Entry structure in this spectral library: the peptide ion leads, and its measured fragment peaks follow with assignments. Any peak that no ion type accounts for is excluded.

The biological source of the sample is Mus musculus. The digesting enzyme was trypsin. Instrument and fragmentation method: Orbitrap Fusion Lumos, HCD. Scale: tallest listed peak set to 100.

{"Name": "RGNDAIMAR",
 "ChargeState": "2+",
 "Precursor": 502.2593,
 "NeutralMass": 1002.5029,
 "m_z": [157.109, 158.093, 175.092, 175.119, 197.104, 203.085, 214.130, 229.130, 246.157, 257.623, 311.148, 316.171, 328.175, 360.172, 377.198, 426.176, 443.202, 490.283, 493.256, 493.748, 497.213, 514.240, 561.321, 599.328, 610.297, 627.323, 659.322, 676.347, 730.368, 741.337, 758.362, 773.363, 790.388, 801.403, 812.373, 829.399, 830.386, 847.409],
 "rel": [7, 11, 2, 42, 4, 4, 2, 14, 4, 2, 2, 2, 3, 12, 6, 17, 47, 6, 6, 100, 9, 27, 58, 16, 12, 41, 2, 7, 14, 8, 26, 3, 9, 27, 4, 17, 6, 39],
 "ann": ["y1-H2O", "y1-NH3", "MA-CO internal", "y1", "b2-NH3", "MA internal", "b2", "y2-NH3", "y2", "b5²⁺", "b3-NH3", "AIM internal", "b3", "y3-NH3", "y3", "b4-NH3", "b4", "y4", "parent-H2O²⁺", "parent-NH3²⁺", "b5-NH3", "b5", "y5", "a6", "b6-NH3", "b6", "y6-NH3", "y6", "a7", "b7-NH3", "b7", "y7-NH3", "y7", "a8", "b8-NH3", "b8", "y8-NH3", "y8"]}
Chance of being right: 0.99

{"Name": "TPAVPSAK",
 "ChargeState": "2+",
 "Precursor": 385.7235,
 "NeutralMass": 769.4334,
 "m_z": [129.102, 130.086, 141.102, 147.113, 169.097, 171.113, 181.098, 185.092, 197.129, 199.108, 200.140, 201.124, 218.150, 238.119, 252.135, 256.130, 268.166, 270.146, 287.171, 305.180, 335.201, 341.219, 355.198, 369.214, 376.716, 402.236, 483.288, 501.304, 523.291, 572.340, 669.393],
 "rel": [19, 11, 14, 14, 28, 18, 3, 5, 2, 11, 3, 4, 13, 10, 4, 8, 12, 11, 4, 13, 36, 2, 2, 2, 2, 100, 3, 22, 2, 37, 8],
 "ann": ["y1-H2O", "y1-NH3", "PA-CO internal", "y1", "PA internal", "a2", "b2-H2O", "PS internal", "VP internal", "b2", "y2-H2O", "y2-NH3", "y2", "PSA-H2O internal", "b3-H2O", "PSA internal", "PAV internal", "b3", "y3-H2O", "y3", "y7²⁺", "a4", "AVPS internal", "b4", "parent-H2O²⁺", "y4", "y5-H2O", "y5", "PAVPSA internal", "y6", "y7"]}
Chance of being right: 0.99

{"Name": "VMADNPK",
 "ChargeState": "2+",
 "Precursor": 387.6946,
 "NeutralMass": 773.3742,
 "m_z": [129.102, 130.087, 147.113, 175.089, 187.071, 202.082, 203.085, 203.121, 226.155, 230.077, 231.116, 244.166, 301.115, 318.113, 340.196, 341.181, 358.208, 432.155, 456.209, 473.235, 527.241, 544.271, 658.287, 675.312],
 "rel": [20, 3, 12, 5, 3, 2, 5, 48, 17, 4, 4, 100, 9, 7, 2, 14, 20, 6, 9, 12, 5, 60, 3, 35],
 "ann": ["y1-H2O", "y1-NH3", "y1", "MA-CO internal", "AD internal", "DN-CO internal", "MA internal", "a2", "y2-H2O", "DN internal", "b2", "y2", "ADN internal", "MAD internal", "y3-H2O", "y3-NH3", "y3", "MADN internal", "y4-NH3", "y4", "y5-NH3", "y5", "y6-NH3", "y6"]}
Chance of being right: 0.99

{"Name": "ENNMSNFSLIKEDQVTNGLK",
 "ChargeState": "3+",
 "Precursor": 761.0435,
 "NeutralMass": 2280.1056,
 "m_z": [120.081, 129.102, 130.086, 147.113, 216.097, 226.082, 227.067, 244.092, 260.197, 273.117, 317.218, 340.127, 431.263, 566.297, 722.900, 742.396, 759.421, 874.450, 888.467, 896.964, 985.481, 1003.483, 1114.562, 1131.582, 1244.655],
 "rel": [11, 46, 16, 53, 6, 18, 11, 20, 100, 7, 8, 33, 8, 12, 8, 7, 9, 14, 11, 13, 11, 25, 10, 28, 14],
 "ann": ["Imm-F", "y1-H2O", "y1-NH3", "y1", "a2", "b2-H2O", "b2-NH3", "b2", "y2", "TNG internal", "y3", "b3-H2O", "y4", "y10²⁺", "y13²⁺", "y7-NH3", "y7", "y8", "y16-NH3²⁺", "y16²⁺", "y9-H2O", "y9", "y10-NH3", "y10", "y11"]}
Chance of being right: 0.99

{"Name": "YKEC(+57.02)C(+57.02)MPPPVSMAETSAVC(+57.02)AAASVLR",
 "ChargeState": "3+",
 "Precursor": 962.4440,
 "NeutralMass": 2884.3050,
 "m_z": [136.076, 175.119, 201.087, 288.203, 292.167, 294.182, 391.236, 474.300, 478.265, 485.192, 533.715, 545.342, 616.375, 666.289, 666.793, 687.416, 847.447, 872.313, 946.513, 969.372, 1017.549, 1066.405, 1104.581, 1205.629, 1262.531, 1317.672, 1331.572, 1334.664, 1349.580, 1405.707, 1406.705, 1623.756, 1624.767],
 "rel": [8, 18, 6, 8, 7, 7, 23, 15, 9, 8, 9, 22, 28, 6, 7, 34, 100, 31, 80, 12, 49, 6, 55, 42, 13, 10, 6, 28, 9, 16, 16, 8, 12],
 "ann": ["Imm-Y", "y1", "AE internal", "y2", "b2", "PPV internal", "PPPV internal", "y4", "PPPVS internal", "b7²⁺", "b8²⁺", "y5", "y6", "b11-H2O²⁺", "b11-H2O²⁺+i", "y7", "y8", "b6", "y9", "b7", "y10", "b8", "y11", "y12", "b10", "y13-NH3", "b11-H2O", "y13", "b11", "y14", "y14+i", "y16", "y16+i"]}
Chance of being right: 0.99